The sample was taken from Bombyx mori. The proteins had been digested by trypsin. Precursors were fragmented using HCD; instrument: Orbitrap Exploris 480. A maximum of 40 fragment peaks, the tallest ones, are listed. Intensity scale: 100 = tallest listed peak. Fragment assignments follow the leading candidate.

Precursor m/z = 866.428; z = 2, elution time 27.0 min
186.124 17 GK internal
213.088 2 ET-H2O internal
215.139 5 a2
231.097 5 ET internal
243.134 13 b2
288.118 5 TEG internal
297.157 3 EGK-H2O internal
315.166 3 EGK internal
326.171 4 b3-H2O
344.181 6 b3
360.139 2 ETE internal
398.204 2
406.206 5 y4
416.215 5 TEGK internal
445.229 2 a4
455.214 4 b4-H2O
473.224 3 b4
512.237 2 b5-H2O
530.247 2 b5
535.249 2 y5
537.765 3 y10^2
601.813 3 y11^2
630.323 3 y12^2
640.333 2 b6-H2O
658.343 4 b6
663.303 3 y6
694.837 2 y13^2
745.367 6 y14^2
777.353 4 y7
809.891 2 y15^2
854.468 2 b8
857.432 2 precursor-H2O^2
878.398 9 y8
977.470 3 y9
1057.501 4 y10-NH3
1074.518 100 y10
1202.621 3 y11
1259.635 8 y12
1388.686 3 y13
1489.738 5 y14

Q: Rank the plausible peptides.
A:
  IETEGKPVTNQESSGR	0.99

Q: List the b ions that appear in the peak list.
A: b2, b3, b4, b5, b6 and b8.

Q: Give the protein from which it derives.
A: Bleomycin hydrolase (A0A8R2M3A8), residues 78 to 93; the same sequence is also encoded elsewhere (other genes: 1).

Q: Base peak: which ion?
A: You are looking at y10 at m/z 1074.518, which corresponds to the last 10 residues (PVTNQESSGR), charge 1+.

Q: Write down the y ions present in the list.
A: y4, y5, y6, y7, y8, y9, y10, y11, y12, y13, y14 and y15.